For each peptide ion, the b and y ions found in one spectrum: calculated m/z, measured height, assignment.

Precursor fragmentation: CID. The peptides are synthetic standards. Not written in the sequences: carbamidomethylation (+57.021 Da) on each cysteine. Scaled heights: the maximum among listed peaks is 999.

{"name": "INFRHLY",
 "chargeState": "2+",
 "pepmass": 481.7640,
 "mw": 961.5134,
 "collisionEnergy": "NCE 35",
 "mz": [182.081, 228.134, 295.165, 334.685, 368.200, 375.203, 391.227, 425.222, 432.224, 531.304, 588.325, 668.363, 735.394, 781.447, 849.437],
 "y": [190, 80, 170, 200, 80, 20, 999, 340, 50, 60, 70, 480, 330, 210, 80],
 "label": ["y1", "b2", "y2", "b5(2+)", "y5(2+)", "b3", "b6(2+)", "y6(2+)", "y3", "b4", "y4", "b5", "y5", "b6", "y6"]}

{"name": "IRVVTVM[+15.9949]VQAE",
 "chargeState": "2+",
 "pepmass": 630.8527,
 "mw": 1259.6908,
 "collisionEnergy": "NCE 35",
 "mz": [219.098, 270.192, 285.192, 347.156, 369.261, 408.244, 446.225, 457.778, 468.329, 521.807, 557.326, 569.377, 574.311, 593.260, 668.445, 692.328, 793.376, 815.481, 892.444, 914.549, 991.513, 1042.608, 1113.645],
 "y": [230, 60, 10, 160, 70, 190, 220, 190, 669, 340, 999, 220, 280, 599, 949, 110, 360, 579, 50, 659, 70, 869, 140],
 "label": ["y2", "b2", "b5(2+)", "y3", "b3", "b7(2+)", "y4", "b8(2+)", "b4", "b9(2+)", "b10(2+)", "b5", "y10(2+)", "y5", "b6", "y6", "y7", "b7", "y8", "b8", "y9", "b9", "b10"]}

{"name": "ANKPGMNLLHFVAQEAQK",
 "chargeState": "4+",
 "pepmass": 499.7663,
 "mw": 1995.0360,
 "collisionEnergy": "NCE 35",
 "mz": [186.087, 275.171, 300.152, 302.158, 314.182, 337.677, 346.208, 357.174, 387.211, 390.880, 408.550, 413.716, 428.575, 441.573, 460.745, 465.252, 466.589, 468.257, 470.258, 475.251, 529.275, 538.787, 550.952, 561.628, 574.631, 585.817, 599.297, 603.310, 604.326, 612.321, 642.359, 661.856, 674.347, 697.374, 699.380, 713.340, 761.403, 773.415, 825.925, 826.424, 841.938, 861.443],
 "y": [41, 10, 41, 31, 21, 41, 93, 21, 185, 41, 113, 31, 21, 82, 51, 113, 62, 10, 21, 258, 51, 31, 31, 381, 10, 227, 144, 144, 999, 93, 979, 155, 124, 216, 268, 21, 82, 31, 21, 31, 51, 10],
 "label": ["b2", "y2", "b6(2+)", "y5(2+)", "b3", "y6(2+)", "y3", "b7(2+)", "y7(2+)", "y10(3+)", "b11(3+)", "b8(2+)", "y11(3+)", "b12(3+)", "y8(2+)", "b13(3+)", "y12(3+)", "b5", "b9(2+)", "y4", "y9(2+)", "b10(2+)", "b15(3+)", "y15(3+)", "b16(3+)", "y10(2+)", "b6", "y5", "y16(3+)", "b11(2+)", "y11(2+)", "b12(2+)", "y6", "b13(2+)", "y12(2+)", "b7", "b14(2+)", "y7", "b15(2+)", "b8", "y15(2+)", "b16(2+)"]}

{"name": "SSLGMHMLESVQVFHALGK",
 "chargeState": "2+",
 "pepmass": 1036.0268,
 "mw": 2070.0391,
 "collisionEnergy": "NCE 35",
 "mz": [317.218, 388.255, 476.217, 525.314, 537.241, 543.309, 607.830, 613.276, 650.805, 672.383, 700.339, 744.317, 771.451, 798.422, 842.403, 857.401, 863.942, 877.921, 892.453, 899.510, 934.463, 948.995, 962.974, 986.443, 992.511, 998.578, 1073.475, 1085.610, 1172.544, 1214.653, 1300.602, 1327.737, 1399.671, 1458.777, 1546.739, 1595.836, 1683.798, 1726.877, 1754.835, 1783.898, 1896.982, 1924.941],
 "y": [11, 136, 23, 182, 79, 45, 34, 182, 34, 522, 23, 397, 363, 397, 329, 409, 182, 818, 170, 363, 999, 488, 431, 760, 227, 329, 204, 965, 238, 624, 375, 829, 636, 590, 590, 295, 295, 23, 148, 45, 11, 45],
 "label": ["y3", "y4", "b5", "y5", "b10(2+)", "y10(2+)", "y11(2+)", "b6", "b12(2+)", "y6", "b13(2+)", "b7", "y7", "y14(2+)", "b15(2+)", "b8", "y15(2+)", "b16(2+)", "y16(2+)", "y8", "b17(2+)", "y17(2+)", "b18(2+)", "b9", "y18(2+)", "y9", "b10", "y10", "b11", "y11", "b12", "y12", "b13", "y13", "b14", "y14", "b15", "y15", "b16", "y16", "y17", "b18"]}

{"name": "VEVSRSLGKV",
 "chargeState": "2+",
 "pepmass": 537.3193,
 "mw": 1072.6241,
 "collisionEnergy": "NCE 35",
 "mz": [229.118, 246.181, 303.203, 328.187, 330.214, 373.730, 386.222, 415.219, 416.287, 423.264, 478.780, 487.785, 503.319, 571.320, 658.352, 659.420, 746.452, 771.436, 828.457, 845.520, 956.552, 974.563],
 "y": [190, 30, 80, 60, 20, 20, 30, 70, 70, 410, 709, 999, 110, 50, 40, 100, 210, 310, 230, 310, 70, 30],
 "label": ["b2", "y2", "y3", "b3", "y6(2+)", "y7(2+)", "b7(2+)", "b4", "y4", "y8(2+)", "b9(2+)", "y9(2+)", "y5", "b5", "b6", "y6", "y7", "b7", "b8", "y8", "b9", "y9"]}

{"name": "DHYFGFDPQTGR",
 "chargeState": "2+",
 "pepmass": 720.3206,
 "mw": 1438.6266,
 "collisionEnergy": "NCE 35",
 "mz": [253.093, 333.188, 416.156, 558.299, 563.225, 620.246, 662.807, 673.326, 767.315, 820.395, 877.416, 882.342, 1024.485, 1107.453, 1187.548, 1208.501, 1265.522],
 "y": [230, 10, 410, 999, 170, 70, 180, 150, 150, 100, 470, 609, 599, 20, 450, 10, 10],
 "label": ["b2", "y3", "b3", "y5", "b4", "b5", "y11(2+)", "y6", "b6", "y7", "y8", "b7", "y9", "b9", "y10", "b10", "b11"]}

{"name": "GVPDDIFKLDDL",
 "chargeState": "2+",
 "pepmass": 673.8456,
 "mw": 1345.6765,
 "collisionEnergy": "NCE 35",
 "mz": [475.240, 595.801, 603.335, 608.298, 645.335, 744.356, 750.403, 863.487, 872.451, 978.514, 985.535, 1100.562, 1190.594],
 "y": [21, 999, 41, 144, 31, 21, 51, 21, 31, 10, 21, 31, 51],
 "label": ["y4", "y10(2+)", "y5", "b11(2+)", "y11(2+)", "b7", "y6", "y7", "b8", "y8", "b9", "b10", "y10"]}

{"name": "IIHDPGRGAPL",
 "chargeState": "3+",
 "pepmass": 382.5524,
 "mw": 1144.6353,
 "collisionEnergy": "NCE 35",
 "mz": [229.155, 240.134, 334.198, 364.234, 459.251, 460.241, 479.261, 507.778, 516.783, 667.389],
 "y": [110, 90, 160, 30, 999, 490, 60, 460, 40, 30],
 "label": ["y2", "b4(2+)", "y7(2+)", "b3", "b9(2+)", "y9(2+)", "b4", "b10(2+)", "y10(2+)", "y7"]}

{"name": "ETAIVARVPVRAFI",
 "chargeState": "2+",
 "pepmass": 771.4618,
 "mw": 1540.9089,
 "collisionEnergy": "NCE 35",
 "mz": [279.170, 302.135, 371.216, 415.219, 469.277, 479.303, 506.309, 514.287, 514.822, 564.356, 585.324, 596.862, 605.377, 620.898, 632.380, 656.417, 702.430, 705.914, 706.940, 741.425, 801.498, 840.494, 1028.636, 1036.615, 1127.705],
 "y": [20, 50, 20, 80, 20, 20, 30, 30, 20, 40, 30, 280, 30, 30, 120, 70, 260, 709, 999, 190, 160, 100, 20, 70, 20],
 "label": ["y2", "b3", "b7(2+)", "b4", "b9(2+)", "y8(2+)", "y4", "b5", "y9(2+)", "y10(2+)", "b6", "b11(2+)", "y5", "y11(2+)", "b12(2+)", "y12(2+)", "y6", "b13(2+)", "y13(2+)", "b7", "y7", "b8", "y9", "b10", "y10"]}

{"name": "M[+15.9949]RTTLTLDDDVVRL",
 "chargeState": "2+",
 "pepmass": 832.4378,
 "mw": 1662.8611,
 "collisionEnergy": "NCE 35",
 "mz": [486.340, 601.367, 716.394, 766.891, 948.482, 1045.552, 1063.509, 1178.536],
 "y": [874, 874, 999, 250, 624, 125, 500, 500],
 "label": ["y4", "y5", "y6", "b13(2+)", "b8", "y9", "b9", "b10"]}